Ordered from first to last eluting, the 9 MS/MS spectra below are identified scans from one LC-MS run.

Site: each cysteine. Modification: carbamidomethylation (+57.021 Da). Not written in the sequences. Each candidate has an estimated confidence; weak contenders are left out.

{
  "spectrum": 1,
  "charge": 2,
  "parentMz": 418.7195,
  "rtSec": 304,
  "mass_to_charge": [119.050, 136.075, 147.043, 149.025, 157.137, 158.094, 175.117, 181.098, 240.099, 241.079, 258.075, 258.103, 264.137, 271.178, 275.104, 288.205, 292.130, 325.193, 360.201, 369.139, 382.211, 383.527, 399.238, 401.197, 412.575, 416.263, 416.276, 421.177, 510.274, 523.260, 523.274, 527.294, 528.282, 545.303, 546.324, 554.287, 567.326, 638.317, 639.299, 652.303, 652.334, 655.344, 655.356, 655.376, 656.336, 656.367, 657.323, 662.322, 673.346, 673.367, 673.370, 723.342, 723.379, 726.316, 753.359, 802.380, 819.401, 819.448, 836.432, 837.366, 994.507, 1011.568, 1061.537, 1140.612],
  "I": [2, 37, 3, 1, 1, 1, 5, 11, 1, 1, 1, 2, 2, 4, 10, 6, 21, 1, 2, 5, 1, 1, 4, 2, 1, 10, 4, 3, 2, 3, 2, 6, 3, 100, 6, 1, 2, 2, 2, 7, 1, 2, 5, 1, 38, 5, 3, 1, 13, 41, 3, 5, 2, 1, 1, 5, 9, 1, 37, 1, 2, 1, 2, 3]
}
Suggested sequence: LAEYANR 0.90
PTMs: none | Calculated monoisotopic mass: 835.4188 Da | Source protein: Polyprotein allergen nematode domain-containing protein (A0A913HU74) | Protein positions: 127-133 | Residues the ladder does not order: A5-N6
Peak identities: 136.075 (imm Y) | 157.137 (a2) | 158.094 (y1-NH3) | 175.117 (y1) | 360.201 (y3) | 523.260 (y4) | 652.303 (y5) | 662.322 (b6) | 723.342 (y6)

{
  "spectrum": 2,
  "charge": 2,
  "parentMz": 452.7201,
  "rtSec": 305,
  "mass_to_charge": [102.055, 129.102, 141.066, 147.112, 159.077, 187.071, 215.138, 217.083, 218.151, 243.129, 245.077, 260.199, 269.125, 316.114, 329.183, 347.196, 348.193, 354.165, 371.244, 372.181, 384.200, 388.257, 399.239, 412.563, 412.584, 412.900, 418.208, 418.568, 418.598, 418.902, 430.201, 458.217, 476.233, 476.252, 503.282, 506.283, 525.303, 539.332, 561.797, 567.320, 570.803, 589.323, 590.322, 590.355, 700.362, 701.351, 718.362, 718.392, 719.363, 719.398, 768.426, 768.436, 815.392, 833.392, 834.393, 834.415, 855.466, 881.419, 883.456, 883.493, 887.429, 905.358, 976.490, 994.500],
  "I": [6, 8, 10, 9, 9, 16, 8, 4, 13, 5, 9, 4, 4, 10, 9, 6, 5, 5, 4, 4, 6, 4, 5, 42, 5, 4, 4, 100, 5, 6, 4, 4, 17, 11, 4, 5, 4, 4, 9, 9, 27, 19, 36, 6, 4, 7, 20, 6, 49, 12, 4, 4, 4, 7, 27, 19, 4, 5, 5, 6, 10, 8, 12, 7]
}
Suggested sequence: ADELEEAK 0.99
PTMs: none | Calculated monoisotopic mass: 903.4185 Da | Residues the ladder does not order: none
Peak identities: 102.055 (imm E) | 129.102 (y1-H2O) | 147.112 (y1) | 159.077 (a2) | 187.071 (b2) | 218.151 (y2) | 316.114 (b3) | 329.183 (y3-H2O) | 347.196 (y3) | 458.217 (y4-H2O) | 476.233 (y4) | 589.323 (y5) | 700.362 (y6-H2O) | 718.362 (y6) | 815.392 (y7-H2O) | 833.392 (y7)

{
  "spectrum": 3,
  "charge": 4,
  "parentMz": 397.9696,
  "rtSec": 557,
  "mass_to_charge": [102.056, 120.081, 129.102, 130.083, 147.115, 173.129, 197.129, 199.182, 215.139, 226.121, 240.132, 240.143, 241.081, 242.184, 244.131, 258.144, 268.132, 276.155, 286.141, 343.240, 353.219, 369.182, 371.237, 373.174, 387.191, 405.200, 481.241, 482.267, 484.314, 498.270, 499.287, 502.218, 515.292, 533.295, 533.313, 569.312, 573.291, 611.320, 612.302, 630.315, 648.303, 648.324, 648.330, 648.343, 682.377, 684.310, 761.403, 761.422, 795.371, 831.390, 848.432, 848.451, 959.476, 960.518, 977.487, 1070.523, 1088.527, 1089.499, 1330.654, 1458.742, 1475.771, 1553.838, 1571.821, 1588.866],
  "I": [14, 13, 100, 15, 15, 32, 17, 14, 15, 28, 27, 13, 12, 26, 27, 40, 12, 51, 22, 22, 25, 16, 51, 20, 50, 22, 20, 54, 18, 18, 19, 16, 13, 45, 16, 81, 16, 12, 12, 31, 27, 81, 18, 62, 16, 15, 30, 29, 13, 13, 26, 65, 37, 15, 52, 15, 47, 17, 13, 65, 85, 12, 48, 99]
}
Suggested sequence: LKELQESLDKEEK 0.99
PTMs: none | Calculated monoisotopic mass: 1587.8356 Da | Residues the ladder does not order: E3-L4
Peak identities: 102.056 (imm E) | 129.102 (y1-H2O) | 147.115 (y1) | 242.184 (b2) | 244.131 (DK internal) | 258.144 (y2-H2O) | 276.155 (y2) | 343.240 (a3) | 353.219 (b3-H2O) | 369.182 (y9+++) | 373.174 (DKE internal) | 387.191 (y3-H2O) | 405.200 (y3) | 484.314 (b4) | 499.287 (KELQ internal) | 502.218 (DKEE internal) | 515.292 (y4-H2O) | 533.295 (y4) | 630.315 (y5-H2O) | 648.324 (y5) | 648.343 (b11-H2O++) | 761.403 (y6) | 848.432 (y7) | 959.476 (y8-H2O) | 977.487 (y8) | 1088.527 (y9-NH3) | 1330.654 (y11-NH3) | 1458.742 (y12-NH3) | 1475.771 (y12)

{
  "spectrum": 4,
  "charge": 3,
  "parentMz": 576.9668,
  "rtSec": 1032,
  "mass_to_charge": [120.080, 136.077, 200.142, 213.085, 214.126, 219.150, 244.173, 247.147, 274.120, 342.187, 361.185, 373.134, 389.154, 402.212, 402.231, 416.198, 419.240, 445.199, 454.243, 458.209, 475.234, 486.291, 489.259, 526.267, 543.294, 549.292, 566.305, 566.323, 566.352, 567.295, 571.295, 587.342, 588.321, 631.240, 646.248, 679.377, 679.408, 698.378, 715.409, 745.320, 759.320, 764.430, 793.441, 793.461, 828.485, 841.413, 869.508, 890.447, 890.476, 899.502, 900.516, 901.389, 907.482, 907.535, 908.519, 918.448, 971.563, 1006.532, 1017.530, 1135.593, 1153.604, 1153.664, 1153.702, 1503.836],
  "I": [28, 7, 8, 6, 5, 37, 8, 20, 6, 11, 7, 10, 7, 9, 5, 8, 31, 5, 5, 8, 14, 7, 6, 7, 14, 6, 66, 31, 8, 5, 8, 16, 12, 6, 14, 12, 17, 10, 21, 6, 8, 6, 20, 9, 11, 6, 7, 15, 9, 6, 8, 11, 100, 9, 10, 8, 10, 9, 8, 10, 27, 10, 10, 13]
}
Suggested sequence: SWDEQIAAIQTELPK 0.90
PTMs: none | Calculated monoisotopic mass: 1727.8730 Da | Source protein: NADH dehydrogenase [ubiquinone] 1 beta subcomplex subunit 9 (A0A0K0DXS8) | Protein positions: 142-156 | Residues the ladder does not order: S1-W2, D3-Q5, E12-K15
Peak identities: 274.120 (b2) | 486.291 (y4) | 571.295 (prec-NH3+++) | 587.342 (y5) | 646.248 (b5) | 698.378 (y6-NH3) | 715.409 (y6) | 759.320 (b6) | 828.485 (y7) | 899.502 (y8) | 901.389 (b8)
Likely also present: FVNNIFPFR, 2+, precursor 577.31. Ions: 247.147 (b2) | 361.185 (b3) | 419.240 (y3) | 475.234 (b4) | 793.441 (y6) | 907.482 (y7)

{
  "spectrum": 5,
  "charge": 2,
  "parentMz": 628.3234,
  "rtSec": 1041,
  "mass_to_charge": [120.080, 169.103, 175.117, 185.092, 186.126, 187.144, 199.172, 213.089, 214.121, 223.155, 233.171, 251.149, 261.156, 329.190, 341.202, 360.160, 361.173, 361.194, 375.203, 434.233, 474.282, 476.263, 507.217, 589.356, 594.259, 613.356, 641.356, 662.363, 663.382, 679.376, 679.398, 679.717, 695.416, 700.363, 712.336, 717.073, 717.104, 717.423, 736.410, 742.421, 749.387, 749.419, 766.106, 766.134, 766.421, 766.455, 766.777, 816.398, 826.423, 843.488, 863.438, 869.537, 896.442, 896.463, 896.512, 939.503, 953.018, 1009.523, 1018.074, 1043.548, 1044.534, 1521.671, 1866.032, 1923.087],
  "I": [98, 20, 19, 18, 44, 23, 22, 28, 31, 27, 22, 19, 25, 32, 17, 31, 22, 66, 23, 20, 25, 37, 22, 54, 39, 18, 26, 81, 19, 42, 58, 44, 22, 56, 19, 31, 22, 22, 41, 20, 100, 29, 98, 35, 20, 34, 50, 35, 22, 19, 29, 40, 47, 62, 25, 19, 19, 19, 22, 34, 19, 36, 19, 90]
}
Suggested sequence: DPFFSPFSGVR 0.90
PTMs: none | Calculated monoisotopic mass: 1254.6033 Da | Source protein: SHSP domain-containing protein (A0A0K0EBH1) | Protein positions: 12-22 | Residues the ladder does not order: D1-P2, P6-V10
Peak identities: 120.080 (imm F) | 175.117 (y1) | 185.092 (a2) | 213.089 (b2) | 360.160 (b3) | 375.203 (y7++) | 507.217 (b4) | 594.259 (b5) | 662.363 (y6) | 749.387 (y7) | 896.463 (y8) | 1043.548 (y9)

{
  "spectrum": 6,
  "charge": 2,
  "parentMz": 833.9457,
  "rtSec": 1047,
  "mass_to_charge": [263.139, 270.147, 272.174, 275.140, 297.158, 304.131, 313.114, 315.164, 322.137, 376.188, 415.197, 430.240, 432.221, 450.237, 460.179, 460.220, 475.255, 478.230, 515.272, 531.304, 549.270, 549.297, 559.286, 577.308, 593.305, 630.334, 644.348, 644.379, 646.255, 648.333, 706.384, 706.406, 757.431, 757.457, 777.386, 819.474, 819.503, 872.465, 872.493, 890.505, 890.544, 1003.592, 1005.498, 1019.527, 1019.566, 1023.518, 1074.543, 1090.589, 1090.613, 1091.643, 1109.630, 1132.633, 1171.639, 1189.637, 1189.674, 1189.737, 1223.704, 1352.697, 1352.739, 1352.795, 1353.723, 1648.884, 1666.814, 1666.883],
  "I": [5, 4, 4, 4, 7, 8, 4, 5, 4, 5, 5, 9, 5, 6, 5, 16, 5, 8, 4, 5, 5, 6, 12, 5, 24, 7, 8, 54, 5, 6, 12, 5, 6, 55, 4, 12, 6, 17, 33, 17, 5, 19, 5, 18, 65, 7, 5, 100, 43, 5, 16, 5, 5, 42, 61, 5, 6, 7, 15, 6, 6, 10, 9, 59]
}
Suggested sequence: GVGTYVAFDLPTTGLR 0.90
PTMs: none | Calculated monoisotopic mass: 1665.8726 Da | Source protein: (S)-3-amino-2-methylpropionate transaminase (A0A0K0EAS7) | Protein positions: 420-435 | Residues the ladder does not order: G1-T4, P11-R16
Peak identities: 263.139 (YV internal) | 297.158 (b4-H2O) | 315.164 (b4) | 376.188 (FDL internal) | 450.237 (a5) | 460.220 (b5-H2O) | 478.230 (b5) | 559.286 (b6-H2O) | 577.308 (b6) | 630.334 (b7-H2O) | 644.379 (y6) | 648.333 (b7) | 757.457 (y7) | 777.386 (b8-H2O) | 872.493 (y8) | 1005.498 (b10-H2O) | 1019.566 (y9) | 1023.518 (b10) | 1090.589 (y10) | 1171.639 (y11-H2O) | 1189.674 (y11) | 1352.739 (y12) | 1666.883 (prec)

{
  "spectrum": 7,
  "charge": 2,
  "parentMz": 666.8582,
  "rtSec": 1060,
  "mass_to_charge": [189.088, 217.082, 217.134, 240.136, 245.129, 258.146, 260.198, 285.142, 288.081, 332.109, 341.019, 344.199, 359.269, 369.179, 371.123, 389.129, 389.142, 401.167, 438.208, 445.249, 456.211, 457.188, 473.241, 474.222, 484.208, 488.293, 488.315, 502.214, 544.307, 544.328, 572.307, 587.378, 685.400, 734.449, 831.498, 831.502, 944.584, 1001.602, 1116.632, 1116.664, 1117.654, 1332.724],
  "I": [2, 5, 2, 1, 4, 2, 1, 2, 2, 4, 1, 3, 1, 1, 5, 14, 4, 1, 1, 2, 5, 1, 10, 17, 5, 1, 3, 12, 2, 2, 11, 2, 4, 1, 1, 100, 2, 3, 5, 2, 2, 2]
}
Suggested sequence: TDDGIPFVEVLK 0.99
PTMs: none | Calculated monoisotopic mass: 1331.6973 Da | Source protein: Fructose-bisphosphate aldolase (A0A0K0DWR6) | Protein positions: 88-99 | Residues the ladder does not order: T1-D2, L11-K12
Peak identities: 189.088 (a2) | 217.082 (b2) | 260.198 (y2) | 288.081 (DDG internal) | 332.109 (b3) | 344.199 (PFV internal) | 359.269 (y3) | 371.123 (b4-H2O) | 389.129 (b4) | 401.167 (DDGI internal) | 473.241 (PFVE internal) | 474.222 (a5) | 484.208 (b5-H2O) | 488.315 (y4) | 502.214 (b5) | 572.307 (PFVEV internal) | 587.378 (y5) | 734.449 (y6) | 831.498 (y7) | 944.584 (y8) | 1001.602 (y9) | 1116.632 (y10)

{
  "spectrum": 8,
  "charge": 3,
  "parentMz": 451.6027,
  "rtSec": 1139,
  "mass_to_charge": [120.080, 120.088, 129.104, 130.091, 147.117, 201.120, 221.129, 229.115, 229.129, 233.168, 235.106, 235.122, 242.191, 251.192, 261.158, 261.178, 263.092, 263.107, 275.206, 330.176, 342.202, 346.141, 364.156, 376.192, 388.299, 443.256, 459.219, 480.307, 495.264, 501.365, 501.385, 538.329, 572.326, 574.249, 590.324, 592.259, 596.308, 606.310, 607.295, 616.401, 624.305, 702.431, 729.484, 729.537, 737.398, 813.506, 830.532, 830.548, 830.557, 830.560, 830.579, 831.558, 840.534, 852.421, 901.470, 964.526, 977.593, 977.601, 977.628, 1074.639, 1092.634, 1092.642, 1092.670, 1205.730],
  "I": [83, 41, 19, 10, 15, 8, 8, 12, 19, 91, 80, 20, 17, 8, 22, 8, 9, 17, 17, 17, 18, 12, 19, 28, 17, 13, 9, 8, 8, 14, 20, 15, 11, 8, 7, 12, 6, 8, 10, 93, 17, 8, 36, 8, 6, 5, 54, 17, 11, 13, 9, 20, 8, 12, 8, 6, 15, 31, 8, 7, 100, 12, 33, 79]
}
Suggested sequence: FLDFTLDILKK 0.99
PTMs: none | Calculated monoisotopic mass: 1351.7751 Da | Source protein: Uncharacterized protein (A0A0K0DZ06) | Protein positions: 28-38 | Residues the ladder does not order: none
Peak identities: 120.080 (imm F) | 129.104 (y1-H2O) | 233.168 (a2) | 251.192 (y4++) | 261.158 (b2) | 275.206 (y2) | 342.202 (LDI internal) | 376.192 (b3) | 388.299 (y3) | 480.307 (y8-H2O++) | 501.385 (y4) | 596.308 (a5) | 616.401 (y5) | 624.305 (b5) | 729.484 (y6) | 737.398 (b6) | 813.506 (y7-NH3) | 830.532 (y7) | 852.421 (b7) | 977.601 (y8) | 1074.639 (y9-H2O) | 1092.634 (y9) | 1205.730 (y10)

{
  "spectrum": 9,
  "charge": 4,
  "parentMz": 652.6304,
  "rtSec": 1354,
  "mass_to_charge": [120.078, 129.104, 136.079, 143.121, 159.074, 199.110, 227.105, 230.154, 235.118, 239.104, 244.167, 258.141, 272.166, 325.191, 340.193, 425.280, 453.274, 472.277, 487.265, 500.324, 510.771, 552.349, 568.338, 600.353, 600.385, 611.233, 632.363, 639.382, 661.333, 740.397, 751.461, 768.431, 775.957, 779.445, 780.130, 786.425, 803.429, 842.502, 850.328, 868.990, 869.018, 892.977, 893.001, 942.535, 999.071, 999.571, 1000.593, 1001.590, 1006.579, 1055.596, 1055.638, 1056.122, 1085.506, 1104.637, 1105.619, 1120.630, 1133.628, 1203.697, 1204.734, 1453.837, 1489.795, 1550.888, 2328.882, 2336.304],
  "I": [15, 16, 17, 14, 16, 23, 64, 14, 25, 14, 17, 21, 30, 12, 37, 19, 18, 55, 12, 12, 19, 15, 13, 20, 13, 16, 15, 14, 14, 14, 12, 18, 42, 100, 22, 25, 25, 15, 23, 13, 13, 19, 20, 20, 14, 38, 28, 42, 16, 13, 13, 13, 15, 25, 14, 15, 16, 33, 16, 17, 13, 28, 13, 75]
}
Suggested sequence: SAIPELLFWPHLVVYLEKPVEK 0.99
PTMs: none | Calculated monoisotopic mass: 2606.4512 Da | Source protein: NADH dehydrogenase [ubiquinone] 1 alpha subcomplex subunit 10, mitochondrial (A0A0K0E7H5) | Protein positions: 218-239 | Residues the ladder does not order: S1-A2, P4-E5, H11-L12, V14-Y15, L16-K18, P19-K22
Peak identities: 129.104 (y1-H2O) | 159.074 (b2) | 244.167 (a3) | 258.141 (y2-H2O) | 272.166 (b3) | 453.274 (IPEL internal) | 472.277 (y4) | 775.957 (y13++) | 779.445 (y19+++) | 786.425 (PELLFW internal) | 842.502 (y7) | 868.990 (y14++) | 942.535 (y15++) | 999.071 (y16++) | 1055.596 (y17++) | 1104.637 (y9) | 1203.697 (y10) | 1453.837 (y12) | 1550.888 (y13) | 2336.304 (y19)

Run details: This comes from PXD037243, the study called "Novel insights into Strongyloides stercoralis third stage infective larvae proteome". This one is from Strongyloides stercoralis. Recorded for this sample: material: infective third-stage larvae (iL3); time: 3 days agar plate culture; extract: RapiGest SF in TEAB lysate, tryptic digest. The digesting enzyme was trypsin. These spectra were measured on TripleTOF 5600.